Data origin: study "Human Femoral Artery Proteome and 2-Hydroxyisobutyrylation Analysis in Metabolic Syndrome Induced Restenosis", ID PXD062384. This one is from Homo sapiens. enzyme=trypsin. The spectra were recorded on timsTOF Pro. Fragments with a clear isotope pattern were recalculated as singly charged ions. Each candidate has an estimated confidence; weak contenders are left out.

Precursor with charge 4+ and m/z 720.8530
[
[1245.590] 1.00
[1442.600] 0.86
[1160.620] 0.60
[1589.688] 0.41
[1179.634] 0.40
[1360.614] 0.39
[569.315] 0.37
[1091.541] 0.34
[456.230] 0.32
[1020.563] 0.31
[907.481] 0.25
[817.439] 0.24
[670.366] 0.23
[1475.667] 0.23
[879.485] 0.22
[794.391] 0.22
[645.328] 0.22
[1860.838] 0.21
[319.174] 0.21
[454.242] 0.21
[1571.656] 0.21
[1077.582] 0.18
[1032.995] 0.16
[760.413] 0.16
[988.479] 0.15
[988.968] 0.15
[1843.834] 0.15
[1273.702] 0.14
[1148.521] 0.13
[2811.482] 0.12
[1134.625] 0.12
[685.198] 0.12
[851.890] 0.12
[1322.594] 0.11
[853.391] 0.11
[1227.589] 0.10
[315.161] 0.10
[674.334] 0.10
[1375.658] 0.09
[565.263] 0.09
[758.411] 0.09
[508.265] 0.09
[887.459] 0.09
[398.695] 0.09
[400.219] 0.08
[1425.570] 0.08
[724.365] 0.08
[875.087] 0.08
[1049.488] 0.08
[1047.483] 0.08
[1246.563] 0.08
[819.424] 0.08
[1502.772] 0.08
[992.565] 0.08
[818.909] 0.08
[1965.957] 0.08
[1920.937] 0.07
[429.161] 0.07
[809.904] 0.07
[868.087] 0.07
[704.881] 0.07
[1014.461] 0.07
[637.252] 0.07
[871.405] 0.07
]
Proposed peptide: FLTHTHGLLGTLNN[+0.9840]DPTDDFTLHSGR, 70%; else FLTHTHGLLGTLN[+0.9840]NDPTDDFTLHSGR, 20%
Protein match: Sushi domain-containing protein 2 (SUSD2, Q9UGT4)
Species: Homo sapiens
Ion assignments for the first candidate: y3 = 319.174, y7-H2O(2+) = 400.219, internal-N[+0.9840]DPT = 429.161, b8(2+) = 454.242, y4 = 456.230, y5 = 569.315, y6 = 670.366, b7 = 794.391, b15-NH3(2+) = 809.904, y7 = 817.439, y15(2+) = 851.890, a8 = 879.485, b8 = 907.481, a9 = 992.565, b9 = 1020.563, y9 = 1047.483, b10 = 1077.582, y10 = 1148.521, b11-H2O = 1160.620, y11-H2O = 1227.589, y11 = 1245.590, b12-H2O = 1273.702, y12 = 1360.614, y13 = 1475.667, b14-H2O = 1502.772, y14-H2O = 1571.656, y14 = 1589.688, y17-NH3 = 1843.834, y17 = 1860.838